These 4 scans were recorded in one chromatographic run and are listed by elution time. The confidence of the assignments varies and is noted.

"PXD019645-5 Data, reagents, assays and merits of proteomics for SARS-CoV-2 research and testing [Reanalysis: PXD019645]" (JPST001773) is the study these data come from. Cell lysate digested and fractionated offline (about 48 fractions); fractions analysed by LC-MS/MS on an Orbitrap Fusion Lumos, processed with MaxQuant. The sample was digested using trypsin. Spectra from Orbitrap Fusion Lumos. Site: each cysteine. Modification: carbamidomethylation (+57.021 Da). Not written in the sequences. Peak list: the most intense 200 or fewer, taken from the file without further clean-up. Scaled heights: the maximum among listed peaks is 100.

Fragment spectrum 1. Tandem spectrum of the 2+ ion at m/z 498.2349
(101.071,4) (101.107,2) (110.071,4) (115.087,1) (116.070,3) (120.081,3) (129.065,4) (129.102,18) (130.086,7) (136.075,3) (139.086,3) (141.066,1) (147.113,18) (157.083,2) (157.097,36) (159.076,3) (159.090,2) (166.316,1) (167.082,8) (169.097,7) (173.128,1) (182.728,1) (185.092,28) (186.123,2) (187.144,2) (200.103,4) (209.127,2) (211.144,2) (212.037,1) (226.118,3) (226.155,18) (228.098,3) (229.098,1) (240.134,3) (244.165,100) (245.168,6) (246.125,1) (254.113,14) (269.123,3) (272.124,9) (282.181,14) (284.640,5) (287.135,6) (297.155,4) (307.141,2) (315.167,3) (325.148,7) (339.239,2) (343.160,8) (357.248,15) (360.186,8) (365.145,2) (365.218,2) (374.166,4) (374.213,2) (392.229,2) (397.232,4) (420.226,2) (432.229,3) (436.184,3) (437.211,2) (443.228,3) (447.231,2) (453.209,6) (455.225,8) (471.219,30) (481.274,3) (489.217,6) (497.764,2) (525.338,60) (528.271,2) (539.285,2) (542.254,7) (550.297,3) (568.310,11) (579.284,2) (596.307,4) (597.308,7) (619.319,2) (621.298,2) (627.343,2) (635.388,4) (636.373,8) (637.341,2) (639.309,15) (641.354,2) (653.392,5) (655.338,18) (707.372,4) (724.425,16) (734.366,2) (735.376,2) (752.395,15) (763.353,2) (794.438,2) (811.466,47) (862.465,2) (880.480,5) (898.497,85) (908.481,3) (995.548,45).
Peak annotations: -
Likeliest peptide: unknown

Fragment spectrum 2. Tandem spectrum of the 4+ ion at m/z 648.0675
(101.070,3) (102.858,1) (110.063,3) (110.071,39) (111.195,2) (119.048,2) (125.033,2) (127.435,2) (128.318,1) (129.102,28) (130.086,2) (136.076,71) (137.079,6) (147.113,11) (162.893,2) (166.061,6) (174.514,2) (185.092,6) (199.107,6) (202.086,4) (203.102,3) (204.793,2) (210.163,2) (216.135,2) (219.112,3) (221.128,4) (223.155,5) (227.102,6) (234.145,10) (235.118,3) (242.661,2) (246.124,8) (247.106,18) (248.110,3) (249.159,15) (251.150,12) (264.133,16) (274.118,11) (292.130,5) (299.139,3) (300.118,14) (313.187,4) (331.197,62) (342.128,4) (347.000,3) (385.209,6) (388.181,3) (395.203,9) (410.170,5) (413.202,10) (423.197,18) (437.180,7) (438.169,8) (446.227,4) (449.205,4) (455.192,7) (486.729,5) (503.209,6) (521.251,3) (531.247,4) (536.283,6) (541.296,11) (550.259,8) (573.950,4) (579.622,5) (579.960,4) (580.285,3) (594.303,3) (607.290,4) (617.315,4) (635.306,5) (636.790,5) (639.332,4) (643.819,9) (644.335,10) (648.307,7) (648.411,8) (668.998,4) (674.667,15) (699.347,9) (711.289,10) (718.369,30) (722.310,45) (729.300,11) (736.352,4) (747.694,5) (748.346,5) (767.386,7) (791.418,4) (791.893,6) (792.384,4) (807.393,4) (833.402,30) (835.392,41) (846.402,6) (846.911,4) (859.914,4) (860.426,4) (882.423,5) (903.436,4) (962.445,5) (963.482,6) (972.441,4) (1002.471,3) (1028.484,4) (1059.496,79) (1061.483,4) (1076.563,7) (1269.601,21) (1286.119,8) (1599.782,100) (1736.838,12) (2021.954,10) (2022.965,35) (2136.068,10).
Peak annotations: -
Likeliest peptide: not identified

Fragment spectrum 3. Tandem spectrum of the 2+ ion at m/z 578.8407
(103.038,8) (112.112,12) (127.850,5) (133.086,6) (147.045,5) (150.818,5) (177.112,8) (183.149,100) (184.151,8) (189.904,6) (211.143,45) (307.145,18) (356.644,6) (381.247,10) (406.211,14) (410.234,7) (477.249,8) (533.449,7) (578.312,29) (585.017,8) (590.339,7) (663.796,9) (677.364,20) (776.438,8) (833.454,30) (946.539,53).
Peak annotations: -
Likeliest peptide: not identified

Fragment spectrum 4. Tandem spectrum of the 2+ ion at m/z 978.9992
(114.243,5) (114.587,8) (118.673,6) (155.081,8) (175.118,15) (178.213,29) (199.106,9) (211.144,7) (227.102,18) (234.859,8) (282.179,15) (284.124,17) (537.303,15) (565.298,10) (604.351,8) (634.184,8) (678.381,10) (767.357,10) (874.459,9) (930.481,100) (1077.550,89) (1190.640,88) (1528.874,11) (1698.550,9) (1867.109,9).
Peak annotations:
m/z 175.118: y1+
m/z 930.481: y8+
m/z 1077.550: y9+
m/z 1190.640: y10+
m/z 767.357: b8+
m/z 155.081: internal GP
m/z 199.106: internal PE-CO
m/z 227.102: internal PE
m/z 282.179: internal PAL
m/z 284.124: internal PEG
m/z 565.298: internal PEGPAL
Likeliest peptide: SDPEGPALLFPESELSIR - tentative